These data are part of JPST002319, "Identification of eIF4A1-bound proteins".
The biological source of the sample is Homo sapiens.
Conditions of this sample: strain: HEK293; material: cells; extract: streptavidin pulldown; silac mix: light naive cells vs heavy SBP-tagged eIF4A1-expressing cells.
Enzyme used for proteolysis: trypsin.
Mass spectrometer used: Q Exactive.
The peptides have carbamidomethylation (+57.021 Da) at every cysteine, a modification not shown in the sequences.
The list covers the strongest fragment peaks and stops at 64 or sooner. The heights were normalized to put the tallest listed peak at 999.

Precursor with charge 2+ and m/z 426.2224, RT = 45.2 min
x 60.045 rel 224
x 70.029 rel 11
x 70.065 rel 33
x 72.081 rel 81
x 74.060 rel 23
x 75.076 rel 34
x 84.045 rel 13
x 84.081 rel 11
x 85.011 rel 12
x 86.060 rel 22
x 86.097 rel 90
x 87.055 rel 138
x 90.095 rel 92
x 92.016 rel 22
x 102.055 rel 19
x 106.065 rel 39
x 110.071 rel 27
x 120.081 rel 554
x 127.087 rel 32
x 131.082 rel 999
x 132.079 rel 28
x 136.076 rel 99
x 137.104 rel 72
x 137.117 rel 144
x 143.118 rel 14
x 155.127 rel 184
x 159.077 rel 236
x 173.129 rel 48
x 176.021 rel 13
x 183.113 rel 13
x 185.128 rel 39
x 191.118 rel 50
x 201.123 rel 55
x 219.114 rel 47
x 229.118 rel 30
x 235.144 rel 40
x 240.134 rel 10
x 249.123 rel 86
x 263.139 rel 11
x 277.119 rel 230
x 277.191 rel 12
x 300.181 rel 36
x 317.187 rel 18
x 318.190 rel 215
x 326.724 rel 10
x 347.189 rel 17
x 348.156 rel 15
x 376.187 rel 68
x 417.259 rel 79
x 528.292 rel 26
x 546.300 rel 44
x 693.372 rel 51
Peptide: SAFEVYK[+8.0142] (confidence 99%)
Chemical formula: C34[13C]6H58N6[15N]2O12 | Error: -1.6 ppm | Share of listed intensity explained: 81% | Bonds covered: 5 of 6 | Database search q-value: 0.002 | From protein: Inhibitor of Bruton tyrosine kinase (IBTK, Q9P2D0) | Taxon: Homo sapiens | Precursor neutral mass: 850.430 Da | Stretches of unproven order: S1-A2
What each peak is:
60.045 a1
72.081 V immonium
84.045 E-18 immonium
102.055 E immonium
120.081 F immonium
131.082 a2
136.076 Y immonium
137.117 y1-18
155.127 y1
159.077 b2
191.118 int. AF-28
201.123 int. EV-28
219.114 int. AF
229.118 int. EV
235.144 int. VY-28
249.123 int. FE-28
263.139 int. VY
277.119 int. FE
300.181 y2-18
318.190 y2
347.189 y5^2
348.156 int. AFE
376.187 int. FEV
417.259 y3
528.292 y4-18
546.300 y4
693.372 y5